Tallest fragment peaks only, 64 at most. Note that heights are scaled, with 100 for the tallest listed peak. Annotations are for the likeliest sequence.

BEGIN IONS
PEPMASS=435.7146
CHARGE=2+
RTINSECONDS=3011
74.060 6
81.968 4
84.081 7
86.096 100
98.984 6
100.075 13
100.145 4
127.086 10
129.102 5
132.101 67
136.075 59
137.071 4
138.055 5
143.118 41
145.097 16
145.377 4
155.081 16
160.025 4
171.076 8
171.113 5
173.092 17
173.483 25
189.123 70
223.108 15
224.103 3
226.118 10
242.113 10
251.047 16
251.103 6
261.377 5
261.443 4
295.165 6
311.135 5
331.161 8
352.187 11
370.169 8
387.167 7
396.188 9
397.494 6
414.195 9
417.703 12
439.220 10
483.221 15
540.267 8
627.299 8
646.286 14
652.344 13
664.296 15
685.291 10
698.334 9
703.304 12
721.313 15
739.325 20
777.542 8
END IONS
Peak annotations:
m/z 86.096: immonium L/I
m/z 189.123: y2
m/z 132.101: y1
m/z 136.075: immonium Y
m/z 739.325: b8
m/z 173.092: b2
m/z 145.097: a2
m/z 155.081: b2-H2O
m/z 223.108: int. SY-CO
m/z 721.313: b8-H2O
m/z 664.296: b7-H2O
m/z 352.187: y3
m/z 226.118: b3-H2O
m/z 439.220: y4
m/z 414.195: b5-H2O
m/z 698.334: y7
m/z 627.299: y6
m/z 540.267: y5
m/z 331.161: b4
m/z 74.060: immonium T
m/z 251.103: int. SY
m/z 171.113: y2-H2O
Candidate: ATASTSYGL [firm]
Mods: none | Elemental formula: C37H59N9O15 | Error: +1.8 ppm | Intensity explained: 62% | Bonds covered: 7 of 8 | Species: Homo sapiens | Measured neutral mass: 869.415 Da

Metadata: Taxon: Homo sapiens. Recorded for this sample: run type: fraction series; strain: SK-N-MC expressing HLA-A*02:01; material: cells; health: Ewing sarcoma; treatment: untreated; extract: HLA class I peptides (bb7.2 immunoprecipitation); fraction: 4. Digestion: none; peptides measured without protease treatment. These spectra were measured on Orbitrap Fusion.